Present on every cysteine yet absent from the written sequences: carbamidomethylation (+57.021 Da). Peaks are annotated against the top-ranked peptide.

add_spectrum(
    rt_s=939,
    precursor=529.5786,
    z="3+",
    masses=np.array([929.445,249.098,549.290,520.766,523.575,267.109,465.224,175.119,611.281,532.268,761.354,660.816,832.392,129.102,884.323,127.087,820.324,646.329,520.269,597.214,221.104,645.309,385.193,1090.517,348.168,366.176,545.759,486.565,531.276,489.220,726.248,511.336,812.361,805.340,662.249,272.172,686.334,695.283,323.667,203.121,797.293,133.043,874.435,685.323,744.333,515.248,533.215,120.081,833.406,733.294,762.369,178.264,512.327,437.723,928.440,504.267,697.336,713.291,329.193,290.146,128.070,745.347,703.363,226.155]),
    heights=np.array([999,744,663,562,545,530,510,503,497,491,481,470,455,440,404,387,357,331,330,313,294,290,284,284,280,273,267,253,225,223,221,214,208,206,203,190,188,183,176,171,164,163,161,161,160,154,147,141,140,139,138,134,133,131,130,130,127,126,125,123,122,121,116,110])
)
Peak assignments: 175.119 y1 | 249.098 b2-H2O | 267.109 b2 | 290.146 y2 | 323.667 y5^2+ | 348.168 b3-H2O | 366.176 b3 | 437.723 y7^2+ | 486.565 y12^3+ | 523.575 prec-H2O^3+ | 545.759 y9^2+ | 611.281 y10^2+ | 646.329 y5 | 660.816 y11^2+ | 695.283 b6-H2O | 713.291 b6 | 744.333 y6-NH3 | 761.354 y6 | 874.435 y7 | 1090.517 y9
ID: EHVMSEIDNNKDR
Confidence: 0.99
Molecular formula: C63H103N21O25S
Calculated mass: 1585.7155 Da
Error: -0.9 ppm
Bonds covered: 9 of 12
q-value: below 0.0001
Source protein: Nucleobindin-2 (Nucb2, P81117)

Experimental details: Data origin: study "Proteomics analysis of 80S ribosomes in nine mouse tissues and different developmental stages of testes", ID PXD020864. The sample was taken from Mus musculus. The study profiles the protein composition of 80S monosomes purified from nine adult mouse tissues to look for tissue-specific ribosome heterogeneity. It also profiles testes at 1, 2, 3 and 4 weeks after birth to follow ribosome composition during testis development. 80S monosomes isolated; proteins extracted in urea buffer, trypsin digested, desalted on tC18 Sep-Pak; nanoLC (Easy-nLC 1200, PepMap C18 trap and 25 cm analytical column) coupled to Orbitrap Fusion Lumos. The sample: material: kidney; time: adult; extract: 80S ribosome (monosome) proteins. The proteins were cleaved with trypsin. Tandem mass spectra were obtained on Orbitrap Fusion Lumos by means of HCD fragmentation.